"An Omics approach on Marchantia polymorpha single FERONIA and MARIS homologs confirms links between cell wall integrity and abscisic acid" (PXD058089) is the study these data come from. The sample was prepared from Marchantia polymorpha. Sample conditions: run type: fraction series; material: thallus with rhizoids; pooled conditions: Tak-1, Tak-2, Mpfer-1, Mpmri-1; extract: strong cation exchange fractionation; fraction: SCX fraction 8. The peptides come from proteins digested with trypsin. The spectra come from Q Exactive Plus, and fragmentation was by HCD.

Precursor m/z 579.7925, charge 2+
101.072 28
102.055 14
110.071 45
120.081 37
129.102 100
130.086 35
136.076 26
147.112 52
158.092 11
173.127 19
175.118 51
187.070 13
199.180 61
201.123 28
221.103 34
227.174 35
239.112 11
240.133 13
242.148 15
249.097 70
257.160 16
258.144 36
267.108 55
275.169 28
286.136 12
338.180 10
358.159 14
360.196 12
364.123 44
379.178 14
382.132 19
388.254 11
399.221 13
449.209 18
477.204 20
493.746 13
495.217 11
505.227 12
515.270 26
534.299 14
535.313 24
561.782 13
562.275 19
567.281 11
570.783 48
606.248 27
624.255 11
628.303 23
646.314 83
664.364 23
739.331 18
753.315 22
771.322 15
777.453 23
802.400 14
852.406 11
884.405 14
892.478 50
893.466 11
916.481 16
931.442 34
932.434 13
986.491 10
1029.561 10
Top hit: EHDIEFLQK
P(correct): 0.99
Share of listed intensity explained: 57%; Cleavages seen: 8 of 8; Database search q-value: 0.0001
Peak annotations:
101.072 28 immonium Q
102.055 14 a_1
110.071 45 immonium H
120.081 37 immonium F
129.102 100 y_1-H2O
130.086 35 y_1-NH3
136.076 26 none
147.112 52 y_1
158.092 11 none
173.127 19 none
175.118 51 none
187.070 13 none
199.180 61 none
201.123 28 none
221.103 34 none
227.174 35 none
239.112 11 a_2
240.133 13 none
242.148 15 int LQ
249.097 70 b_2-H2O
257.160 16 y_2-H2O
258.144 36 y_2-NH3
267.108 55 b_2
275.169 28 y_2
286.136 12 none
338.180 10 none
358.159 14 int DIE
360.196 12 none
364.123 44 b_3-H2O
379.178 14 none
382.132 19 b_3
388.254 11 y_3
399.221 13 none
449.209 18 none
477.204 20 b_4-H2O
493.746 13 none
495.217 11 b_4
505.227 12 int DIEF
515.270 26 y_8++
534.299 14 none
535.313 24 none
561.782 13 none
562.275 19 none
567.281 11 none
570.783 48 p-H2O++
606.248 27 b_5-H2O
624.255 11 b_5
628.303 23 none
646.314 83 none
664.364 23 y_5
739.331 18 none
753.315 22 b_6-H2O
771.322 15 b_6
777.453 23 y_6
802.400 14 none
852.406 11 none
884.405 14 b_7
892.478 50 y_7
893.466 11 none
916.481 16 none
931.442 34 none
932.434 13 none
986.491 10 none
1029.561 10 none